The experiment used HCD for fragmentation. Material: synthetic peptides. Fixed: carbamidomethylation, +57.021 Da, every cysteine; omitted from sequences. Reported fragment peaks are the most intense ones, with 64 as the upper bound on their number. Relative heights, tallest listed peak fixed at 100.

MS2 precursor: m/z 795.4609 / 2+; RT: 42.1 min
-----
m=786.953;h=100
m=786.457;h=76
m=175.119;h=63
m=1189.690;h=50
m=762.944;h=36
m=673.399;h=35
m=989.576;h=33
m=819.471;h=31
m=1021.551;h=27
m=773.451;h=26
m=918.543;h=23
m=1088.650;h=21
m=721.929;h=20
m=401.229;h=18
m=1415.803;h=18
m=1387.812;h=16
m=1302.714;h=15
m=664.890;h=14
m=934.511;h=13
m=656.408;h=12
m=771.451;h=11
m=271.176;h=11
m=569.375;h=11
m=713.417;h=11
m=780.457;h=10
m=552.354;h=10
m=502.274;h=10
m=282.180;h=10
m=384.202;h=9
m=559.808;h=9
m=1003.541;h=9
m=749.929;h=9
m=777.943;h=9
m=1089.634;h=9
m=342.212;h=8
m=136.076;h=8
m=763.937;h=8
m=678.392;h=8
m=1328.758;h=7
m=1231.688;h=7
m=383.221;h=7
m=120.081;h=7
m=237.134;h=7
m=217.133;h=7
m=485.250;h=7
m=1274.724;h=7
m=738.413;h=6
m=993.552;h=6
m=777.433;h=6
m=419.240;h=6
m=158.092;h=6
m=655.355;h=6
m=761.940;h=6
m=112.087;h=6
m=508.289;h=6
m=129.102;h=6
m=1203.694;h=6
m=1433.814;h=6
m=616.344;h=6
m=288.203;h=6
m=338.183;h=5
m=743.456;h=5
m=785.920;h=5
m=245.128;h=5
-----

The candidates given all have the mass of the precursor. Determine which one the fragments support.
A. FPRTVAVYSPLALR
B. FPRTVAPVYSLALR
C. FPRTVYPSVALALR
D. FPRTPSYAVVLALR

FPRTVAVYSPLALR, labeled A. Matched b and y ions: 22 for A, 16 for B, 15 for C and 14 for D.

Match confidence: very strong
Fragment matches: 112.09 -> imm(R-17); 120.08 -> imm(F); 136.08 -> imm(Y); 158.09 -> y1-17; 175.12 -> y1; 217.13 -> a2; 245.13 -> b2; 271.18 -> y2-17; 282.18 -> int. PLA; 288.20 -> y2; 342.21 -> y3-17; 383.22 -> b3-18; 384.20 -> b3-17; 401.23 -> b3; 485.25 -> b4-17; 502.27 -> b4; 552.35 -> y5-17; 559.81 -> b10^2; 569.38 -> y5; 616.34 -> b11^2; 655.36 -> b6-17; 656.41 -> y6; 664.89 -> y12-17^2; 673.40 -> y12^2; 713.42 -> y13-17^2; 721.93 -> y13^2; 743.46 -> a7; 771.45 -> b7; 786.46 -> p-18^2; 786.95 -> p-17^2; 819.47 -> y7; 918.54 -> y8; 934.51 -> b8; 989.58 -> y9; 993.55 -> a9; 1003.54 -> b9-18; 1021.55 -> b9; 1088.65 -> y10; 1189.69 -> y11; 1203.69 -> a11; 1231.69 -> b11; 1274.72 -> a12; 1302.71 -> b12; 1328.76 -> y12-17; 1387.81 -> a13; 1415.80 -> b13